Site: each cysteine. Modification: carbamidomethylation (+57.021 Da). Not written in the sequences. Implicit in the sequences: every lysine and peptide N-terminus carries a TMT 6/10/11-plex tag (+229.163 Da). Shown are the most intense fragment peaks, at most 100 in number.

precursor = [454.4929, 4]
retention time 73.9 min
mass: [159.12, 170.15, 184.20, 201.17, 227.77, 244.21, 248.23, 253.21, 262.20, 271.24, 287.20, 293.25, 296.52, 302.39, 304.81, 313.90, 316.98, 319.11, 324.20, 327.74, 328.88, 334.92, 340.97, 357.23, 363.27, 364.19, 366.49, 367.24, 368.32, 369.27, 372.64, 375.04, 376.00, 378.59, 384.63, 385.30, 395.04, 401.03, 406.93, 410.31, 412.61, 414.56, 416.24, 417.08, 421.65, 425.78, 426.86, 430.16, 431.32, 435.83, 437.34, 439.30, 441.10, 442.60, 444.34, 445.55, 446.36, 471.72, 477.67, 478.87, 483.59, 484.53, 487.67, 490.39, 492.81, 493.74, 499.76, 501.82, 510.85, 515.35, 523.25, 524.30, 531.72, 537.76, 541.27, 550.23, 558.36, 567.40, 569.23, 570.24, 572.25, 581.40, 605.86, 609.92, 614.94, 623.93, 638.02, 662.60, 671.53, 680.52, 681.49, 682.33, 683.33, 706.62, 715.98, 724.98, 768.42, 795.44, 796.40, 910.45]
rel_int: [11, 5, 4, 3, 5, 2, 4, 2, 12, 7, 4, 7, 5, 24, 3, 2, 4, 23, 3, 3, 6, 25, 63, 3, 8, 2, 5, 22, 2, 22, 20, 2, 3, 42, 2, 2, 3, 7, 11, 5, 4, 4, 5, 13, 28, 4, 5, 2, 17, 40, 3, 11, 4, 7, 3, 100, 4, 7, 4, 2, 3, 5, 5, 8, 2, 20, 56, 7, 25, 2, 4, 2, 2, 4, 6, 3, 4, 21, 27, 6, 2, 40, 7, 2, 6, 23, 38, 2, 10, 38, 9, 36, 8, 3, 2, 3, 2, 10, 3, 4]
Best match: HSSLGGHDLIIHWGG 99%
Chemical formula: C79[13C]4H124N23[15N]O22
Calculated mass: 1813.9427 Da
Mass error: -0.1 ppm
Cleavages seen: 10 of 14
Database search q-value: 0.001
Residues the ladder does not order: W13-G15
Labelled peaks: 319.11 is y3 | 569.23 is y5 | 682.33 is y6 | 795.44 is y7 | 910.45 is y8 | 581.40 is y11++ | 638.02 is y12++ | 367.24 is b1 | 541.27 is b3 | 768.42 is b6 | 510.85 is b8++ | 340.97 is b8+++ | 567.40 is b9++ | 378.59 is b9+++ | 623.93 is b10++ | 680.52 is b11++ | 499.76 is b12+++ | 671.53 is b11-H2O++ | 159.12 is imm. W | 368.32 is b1 isotope | 570.24 is y5 isotope | 683.33 is y6 isotope | 796.40 is y7 isotope

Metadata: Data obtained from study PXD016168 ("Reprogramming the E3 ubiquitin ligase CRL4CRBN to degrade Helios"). The sample is from Homo sapiens. Recorded for this sample: run type: fraction series; strain: Jurkat; material: cells; health: T-cell acute lymphoblastic leukemia cell line; time: 4 hours; tmt channels: vehicle (DMSO) x3, ALV1 1 µM, ALV2 1 µM; fraction: 5. The protein sample was treated with trypsin for digestion. Spectra from Orbitrap Fusion Lumos, fragmentation method CID. Low-resolution MS/MS; allow 0.5 m/z on fragment masses.